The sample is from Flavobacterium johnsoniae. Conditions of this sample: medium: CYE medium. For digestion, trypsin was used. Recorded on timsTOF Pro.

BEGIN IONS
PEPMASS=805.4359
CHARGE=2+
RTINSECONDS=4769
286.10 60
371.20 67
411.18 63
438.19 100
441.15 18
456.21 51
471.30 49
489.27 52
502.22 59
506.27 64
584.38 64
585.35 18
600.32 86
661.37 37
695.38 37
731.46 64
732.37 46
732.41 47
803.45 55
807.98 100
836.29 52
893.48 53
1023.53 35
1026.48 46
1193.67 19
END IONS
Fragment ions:
b3-H2O: 286.10
b5-H2O: 456.21
y4: 471.30
y5: 584.38
b7-H2O: 732.37
Suggested sequence: TDSLGIYQFLNIPK picked at isotope +1 (40%)
Observed mass: 1608.857 Da (M+1 peak)